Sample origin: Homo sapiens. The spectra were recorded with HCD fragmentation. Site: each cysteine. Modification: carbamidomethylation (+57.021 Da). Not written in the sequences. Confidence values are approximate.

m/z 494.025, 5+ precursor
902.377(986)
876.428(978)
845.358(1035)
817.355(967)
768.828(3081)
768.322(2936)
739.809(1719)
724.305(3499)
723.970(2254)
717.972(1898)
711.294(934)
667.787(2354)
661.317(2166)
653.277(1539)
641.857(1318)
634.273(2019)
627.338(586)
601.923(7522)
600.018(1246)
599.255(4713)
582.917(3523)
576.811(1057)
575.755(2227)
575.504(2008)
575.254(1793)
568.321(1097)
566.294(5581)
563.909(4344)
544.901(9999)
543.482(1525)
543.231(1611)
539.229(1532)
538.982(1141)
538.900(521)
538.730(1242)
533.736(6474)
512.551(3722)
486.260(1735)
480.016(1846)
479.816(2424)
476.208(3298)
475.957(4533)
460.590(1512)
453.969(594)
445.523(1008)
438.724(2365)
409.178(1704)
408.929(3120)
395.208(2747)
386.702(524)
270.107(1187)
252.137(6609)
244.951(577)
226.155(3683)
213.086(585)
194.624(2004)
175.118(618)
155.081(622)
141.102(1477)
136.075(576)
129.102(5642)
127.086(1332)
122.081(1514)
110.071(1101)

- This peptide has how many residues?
  It has 26 residues.

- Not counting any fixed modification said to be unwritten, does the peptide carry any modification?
  No, there is none to report.

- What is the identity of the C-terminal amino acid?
  Glycine, symbol G.

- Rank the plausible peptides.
  APKPDGPGGGPGGSHMGGNYGDDRRG 99%

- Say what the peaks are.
  imm H = 110.07, int GP-CO = 127.09, imm Y = 136.08, a2 = 141.10, int GP = 155.08, y3²⁺ = 194.62, int PD = 213.09, int PK = 226.16, y4²⁺ = 252.14, int PDG = 270.11, y12³⁺ = 445.52, y25⁵⁺ = 479.82, y25⁵⁺+i = 480.02, y15³⁺ = 512.55, y10²⁺ = 533.74, y16³⁺ = 544.90, y17³⁺ = 563.91, b6 = 566.29, y18³⁺ = 582.92, y11²⁺ = 599.26, y19³⁺ = 601.92, y20³⁺ = 634.27, y21³⁺ = 653.28, y12²⁺ = 667.79, y13²⁺ = 711.29, y23³⁺ = 723.97, y23³⁺+i = 724.31, y14²⁺ = 739.81, y15²⁺ = 768.32, y15²⁺+i = 768.83, y17²⁺ = 845.36, y19²⁺ = 902.38